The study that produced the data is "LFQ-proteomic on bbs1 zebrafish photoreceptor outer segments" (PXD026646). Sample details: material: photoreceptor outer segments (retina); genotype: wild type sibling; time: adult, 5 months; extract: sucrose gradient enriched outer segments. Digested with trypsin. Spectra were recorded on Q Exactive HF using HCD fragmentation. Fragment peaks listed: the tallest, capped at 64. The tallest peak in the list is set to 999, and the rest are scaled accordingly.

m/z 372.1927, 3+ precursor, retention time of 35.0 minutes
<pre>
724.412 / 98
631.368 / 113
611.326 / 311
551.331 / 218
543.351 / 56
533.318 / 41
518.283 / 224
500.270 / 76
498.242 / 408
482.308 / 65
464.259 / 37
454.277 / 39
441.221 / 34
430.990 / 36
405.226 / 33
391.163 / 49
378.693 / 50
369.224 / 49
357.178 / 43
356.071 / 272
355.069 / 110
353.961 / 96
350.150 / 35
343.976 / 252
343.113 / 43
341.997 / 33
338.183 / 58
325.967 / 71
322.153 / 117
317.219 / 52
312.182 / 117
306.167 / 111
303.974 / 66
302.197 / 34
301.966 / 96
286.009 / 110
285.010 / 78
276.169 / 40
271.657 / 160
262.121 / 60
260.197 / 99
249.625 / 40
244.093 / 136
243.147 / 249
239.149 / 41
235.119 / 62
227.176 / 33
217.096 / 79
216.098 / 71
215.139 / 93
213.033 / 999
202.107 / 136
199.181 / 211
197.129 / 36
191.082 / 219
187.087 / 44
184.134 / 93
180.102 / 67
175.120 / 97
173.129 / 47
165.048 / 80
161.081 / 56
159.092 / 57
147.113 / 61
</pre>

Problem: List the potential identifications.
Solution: FNEILGEHR, secure, 99%

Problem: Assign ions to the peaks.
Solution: y1 = 175.120, y4++ = 249.625, b2 = 262.121, y5++ = 306.167, y2 = 312.182, b3 = 391.163, y3 = 441.221, y4 = 498.242, y5 = 611.326, y6 = 724.412

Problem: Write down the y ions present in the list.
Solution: y1, y2, y3, y4, y5 and y6.

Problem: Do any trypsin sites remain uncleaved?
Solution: Zero.

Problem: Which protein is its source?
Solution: 5-demethoxyubiquinone hydroxylase, mitochondrial (coq7, A2RV27), residues 103 to 111.